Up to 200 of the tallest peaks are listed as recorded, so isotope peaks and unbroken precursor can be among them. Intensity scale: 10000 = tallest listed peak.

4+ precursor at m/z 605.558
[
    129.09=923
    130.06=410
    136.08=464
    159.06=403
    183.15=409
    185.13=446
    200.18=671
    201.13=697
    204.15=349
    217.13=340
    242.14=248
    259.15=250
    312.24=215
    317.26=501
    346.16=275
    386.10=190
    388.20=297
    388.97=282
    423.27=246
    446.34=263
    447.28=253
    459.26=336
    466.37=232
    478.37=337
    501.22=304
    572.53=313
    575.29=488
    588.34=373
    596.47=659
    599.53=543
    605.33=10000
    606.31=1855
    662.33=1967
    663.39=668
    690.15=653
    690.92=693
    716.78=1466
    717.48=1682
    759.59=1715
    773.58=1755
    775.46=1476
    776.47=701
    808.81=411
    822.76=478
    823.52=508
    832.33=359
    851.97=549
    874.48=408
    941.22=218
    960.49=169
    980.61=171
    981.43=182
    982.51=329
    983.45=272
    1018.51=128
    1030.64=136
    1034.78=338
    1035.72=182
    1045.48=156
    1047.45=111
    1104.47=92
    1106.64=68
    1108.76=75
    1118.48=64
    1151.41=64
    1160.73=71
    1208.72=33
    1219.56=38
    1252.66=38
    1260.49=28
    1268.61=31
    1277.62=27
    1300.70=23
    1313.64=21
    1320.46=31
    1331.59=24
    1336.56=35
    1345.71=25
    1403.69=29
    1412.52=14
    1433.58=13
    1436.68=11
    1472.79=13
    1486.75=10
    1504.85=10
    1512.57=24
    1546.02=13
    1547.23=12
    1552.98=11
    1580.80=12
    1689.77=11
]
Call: LSNADIHGVHSEN[Deamidated]GLVLSEELGK
Confidence: 70%
Observed mass: 2418.203 Da
Ion assignments: 204.15 is y2 | 317.26 is y3 | 159.06 is y3^2+ | 446.34 is y4 | 575.29 is y5 | 662.33 is y6 | 775.46 is y7 | 388.20 is y7^2+ | 874.48 is y8 | 960.49 is y18^2+ | 201.13 is b2 | 386.10 is b4 | 501.22 is b5 | 459.26 is b13^3+ | 716.78 is b14^2+ | 478.37 is b14^3+ | 773.58 is b15^2+ | 822.76 is b16^2+ | 1108.76 is b21^2+ | 129.09 is y1-H2O | 183.15 is b2-H2O | 663.39 is y6 iso1 | 776.47 is y7 iso1

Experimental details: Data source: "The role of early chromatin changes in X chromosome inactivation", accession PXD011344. Organism(s): Mus musculus. The sample: strain: TX1072 female embryonic stem cell line or derived clone; material: embryonic stem cell nuclear extract; extract: anti-FLAG immunoprecipitation, on-bead digest. Protein digestion was performed with trypsin. Instrument: Orbitrap Fusion; fragmentation: HCD. MS2 resolution: low (0.5 m/z tolerance).